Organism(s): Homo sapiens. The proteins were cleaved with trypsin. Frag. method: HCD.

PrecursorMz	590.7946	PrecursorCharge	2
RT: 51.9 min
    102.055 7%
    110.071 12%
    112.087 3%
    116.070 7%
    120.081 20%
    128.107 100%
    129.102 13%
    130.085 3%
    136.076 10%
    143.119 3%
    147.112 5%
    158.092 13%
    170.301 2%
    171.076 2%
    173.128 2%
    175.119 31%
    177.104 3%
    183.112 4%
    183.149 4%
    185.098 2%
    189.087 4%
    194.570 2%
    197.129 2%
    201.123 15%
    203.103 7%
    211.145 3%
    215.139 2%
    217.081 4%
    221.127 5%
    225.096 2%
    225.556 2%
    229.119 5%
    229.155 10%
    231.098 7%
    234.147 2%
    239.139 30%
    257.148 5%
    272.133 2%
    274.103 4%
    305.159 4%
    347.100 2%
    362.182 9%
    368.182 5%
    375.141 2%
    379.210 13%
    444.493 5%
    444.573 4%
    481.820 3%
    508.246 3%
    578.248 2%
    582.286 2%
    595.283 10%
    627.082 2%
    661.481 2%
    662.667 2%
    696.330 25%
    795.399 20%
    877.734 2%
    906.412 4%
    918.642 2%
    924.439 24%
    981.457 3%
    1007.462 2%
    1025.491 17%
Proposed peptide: [Acetyl]-ITEVTSEGFR
How sure: 99%
Elemental formula: C51H81N13O19; Calculated monoisotopic mass: 1179.5772 Da; Precursor error: -2.1 ppm; Matched intensity: 76%; Bond coverage: 8 of 9; Order not shown by the fragments: G8-F9
Interpreted peaks: {"128.11": "a1", "175.12": "y1", "239.14": "b2-H2O", "696.33": "y6", "924.44": "y8", "120.08": "imm(F)", "795.40": "y7", "1025.49": "y9", "201.12": "int VT", "158.09": "y1-NH3", "379.21": "y3", "229.16": "a2", "595.28": "y5", "362.18": "y3-NH3", "231.10": "int TE", "102.06": "imm(E)", "203.10": "int TE-CO", "229.12": "int EV", "257.15": "b2", "368.18": "b3-H2O", "183.11": "int VT-H2O", "189.09": "int TS", "305.16": "y2-NH3", "274.10": "int SEG", "217.08": "int SE", "112.09": "imm(R-NH3)", "508.25": "y4", "582.29": "parent-NH3++", "173.13": "int VT-CO", "171.08": "int TS-H2O"}